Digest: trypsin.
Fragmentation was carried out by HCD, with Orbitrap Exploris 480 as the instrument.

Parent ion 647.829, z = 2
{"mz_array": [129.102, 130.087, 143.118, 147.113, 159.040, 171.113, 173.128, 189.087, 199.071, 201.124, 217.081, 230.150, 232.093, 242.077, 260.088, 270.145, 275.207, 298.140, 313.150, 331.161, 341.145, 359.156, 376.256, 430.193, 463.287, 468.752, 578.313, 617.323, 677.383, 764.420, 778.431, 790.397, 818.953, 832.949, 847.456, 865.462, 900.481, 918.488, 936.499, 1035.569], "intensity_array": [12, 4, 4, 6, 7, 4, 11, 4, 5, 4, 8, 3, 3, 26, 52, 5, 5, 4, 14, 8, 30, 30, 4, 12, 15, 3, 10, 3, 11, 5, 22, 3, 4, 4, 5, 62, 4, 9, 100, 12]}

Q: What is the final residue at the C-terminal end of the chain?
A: Lysine, symbol K.

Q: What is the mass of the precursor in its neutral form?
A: The value is 1293.643 Da, the product of (m/z − 1.00728) and 2.

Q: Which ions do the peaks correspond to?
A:
147.113 y1 +K
275.207 y2 +K
376.256 y3 +T
463.287 y4 +S
578.313 y5 +D
677.383 y6 +V
778.431 y7 +T
865.462 y8 +S
936.499 y9 +A
468.752 y9++
1035.569 y10 +V
159.040 b1 +(carb)-D
260.088 b2 +T
359.156 b3 +V
430.193 b4 +A
129.102 y1-H2O
130.087 y1-NH3
847.456 y8-H2O
918.488 y9-H2O
242.077 b2-H2O
341.145 b3-H2O
232.093 a2
331.161 a3
143.118 internal VA-CO
171.113 internal VA
173.128 internal TV-CO
189.087 internal ST
201.124 internal TV
230.150 internal TK

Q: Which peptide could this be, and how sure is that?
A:
#1 (carb)-DTVASTVDSTKK	high, 85%
#2 anything else	very low, 15%

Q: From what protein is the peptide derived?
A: Perilipin-4-like isoform X1 (LOC113502218, A0A7E5WFK9), residues 233 to 244.

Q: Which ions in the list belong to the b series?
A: b1, b2, b3 and b4.